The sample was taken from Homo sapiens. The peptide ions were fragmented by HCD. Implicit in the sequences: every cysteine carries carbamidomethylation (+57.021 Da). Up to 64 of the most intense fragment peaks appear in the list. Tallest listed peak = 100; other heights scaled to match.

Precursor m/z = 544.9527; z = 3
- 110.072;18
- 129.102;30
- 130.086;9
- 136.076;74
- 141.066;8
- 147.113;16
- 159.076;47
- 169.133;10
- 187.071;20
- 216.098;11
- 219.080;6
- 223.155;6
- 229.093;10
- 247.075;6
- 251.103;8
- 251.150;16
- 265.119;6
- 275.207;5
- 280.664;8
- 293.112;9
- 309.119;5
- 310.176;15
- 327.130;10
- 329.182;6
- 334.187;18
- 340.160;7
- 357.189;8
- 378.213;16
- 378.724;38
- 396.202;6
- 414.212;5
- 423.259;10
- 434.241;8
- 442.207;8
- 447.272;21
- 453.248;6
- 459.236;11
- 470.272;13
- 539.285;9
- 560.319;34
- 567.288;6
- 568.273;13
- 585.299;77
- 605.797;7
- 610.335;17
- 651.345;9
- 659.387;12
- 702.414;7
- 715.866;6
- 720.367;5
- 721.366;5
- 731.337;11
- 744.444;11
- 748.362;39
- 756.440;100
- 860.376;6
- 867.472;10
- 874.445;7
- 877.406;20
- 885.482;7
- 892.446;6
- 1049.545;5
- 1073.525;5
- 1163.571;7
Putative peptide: KNNIDYEPVHLYK (confident, 99%)
Modifications: none | Precursor error: +3.4 ppm | Explained intensity: 75% | Backbone bonds with an ion: 10 of 12 | Protein: 5'-nucleotidase domain-containing protein 3 (NT5DC3, Q86UY8) | Protein positions: 236-248 | Organism: Homo sapiens
Peak identities: y6 = 756.440, b5 = 585.299, imm. Y = 136.076, b6 = 748.362, y6²⁺ = 378.724, y4 = 560.319, y1-H2O = 129.102, int. PVHL = 447.272, b7 = 877.406, imm. H = 110.072, int. PVH = 334.187, int. PVHLY = 610.335, int. HL = 251.150, y1 = 147.113, y2 = 310.176, b4 = 470.272, b5-NH3 = 568.273, y5 = 659.387, b6-NH3 = 731.337, int. NN = 229.093, y3 = 423.259, y7-H2O = 867.472, y1-NH3 = 130.086, int. YE = 293.112, b3 = 357.189, y4²⁺ = 280.664, y7-H2O²⁺ = 434.241, y9 = 1163.571, b10²⁺ = 605.797, y7 = 885.482, b3-NH3 = 340.160, b5-H2O = 567.288, int. YE-CO = 265.119, b7-NH3 = 860.376, b4-NH3 = 453.248, int. HL-CO = 223.155, a6 = 720.367, b9 = 1073.525, int. HLY = 414.212